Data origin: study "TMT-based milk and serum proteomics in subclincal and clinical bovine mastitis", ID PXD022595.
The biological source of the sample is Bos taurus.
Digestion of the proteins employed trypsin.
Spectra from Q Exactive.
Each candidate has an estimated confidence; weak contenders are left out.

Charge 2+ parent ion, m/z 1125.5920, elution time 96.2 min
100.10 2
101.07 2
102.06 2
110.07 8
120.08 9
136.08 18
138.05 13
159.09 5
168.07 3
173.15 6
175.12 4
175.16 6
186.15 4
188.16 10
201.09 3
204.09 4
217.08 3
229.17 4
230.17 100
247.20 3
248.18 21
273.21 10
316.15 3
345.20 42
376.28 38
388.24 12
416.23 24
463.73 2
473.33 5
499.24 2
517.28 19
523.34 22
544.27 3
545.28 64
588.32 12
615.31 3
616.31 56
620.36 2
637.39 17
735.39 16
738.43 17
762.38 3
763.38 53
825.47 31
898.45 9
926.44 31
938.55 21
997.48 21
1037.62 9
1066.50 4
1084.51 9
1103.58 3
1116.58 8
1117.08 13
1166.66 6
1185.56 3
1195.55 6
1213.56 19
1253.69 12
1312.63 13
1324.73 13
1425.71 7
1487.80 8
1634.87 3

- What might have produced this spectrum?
  [TMT6plex]-DAEAFYASEVLSTNFK[TMT6plex]
Estimated confidence: near certain

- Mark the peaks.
  y1 (376.28); y2 (523.34); y3 (637.39); y4 (738.43); y5 (825.47); y6 (938.55); y7 (1037.62); y8 (1166.66); y9 (1253.69); y10 (1324.73); y11 (1487.80); y12 (1634.87); b1 (345.20); b2 (416.23); b3 (545.28); b4 (616.31); b5 (763.38); b6 (926.44); b7 (997.48); b8 (1084.51); b9 (1213.56); b10 (1312.63); b11 (1425.71); y3-NH3 (620.36); b8-H2O (1066.50); b9-H2O (1195.55); a2 (388.24); a3 (517.28); a4 (588.32); a5 (735.39); a6 (898.45); a9 (1185.56); p-H2O++ (1116.58); p-NH3++ (1117.08); internal AE (201.09); internal SE (217.08); internal SEV (316.15); immonium E (102.06); immonium F (120.08); immonium Y (136.08); cleaved tag (230.17)